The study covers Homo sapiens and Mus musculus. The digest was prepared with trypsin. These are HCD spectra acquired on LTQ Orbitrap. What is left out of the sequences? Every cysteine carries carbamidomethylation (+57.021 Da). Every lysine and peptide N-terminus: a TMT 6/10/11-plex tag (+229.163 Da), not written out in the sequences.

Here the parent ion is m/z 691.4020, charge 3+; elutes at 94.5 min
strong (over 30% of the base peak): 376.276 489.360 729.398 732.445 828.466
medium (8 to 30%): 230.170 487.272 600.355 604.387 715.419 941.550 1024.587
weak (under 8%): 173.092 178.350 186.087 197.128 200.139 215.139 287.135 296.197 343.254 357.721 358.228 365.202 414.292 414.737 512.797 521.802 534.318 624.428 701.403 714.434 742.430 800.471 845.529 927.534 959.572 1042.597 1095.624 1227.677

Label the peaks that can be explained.
mz,ion
173.092,TA internal
186.087,AN internal
197.128,LT-H2O internal
215.139,LT internal
230.170,tag ion
287.135,TAN internal
357.721,y4-H2O^2+
358.228,b1
376.276,y1
487.272,b2
489.360,y2
600.355,b3
604.387,y3
701.403,a4
714.434,y4-H2O
715.419,y4-NH3
729.398,b4
732.445,y4
800.471,a5
828.466,b5
845.529,y5
941.550,b6
959.572,y6
1024.587,b7-H2O
1042.597,b7
1095.624,b8-H2O
1227.677,b9

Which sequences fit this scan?
  QELEVLTANIQDLK [secure]

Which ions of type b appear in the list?
b1, b2, b3, b4, b5, b6, b7 and b9.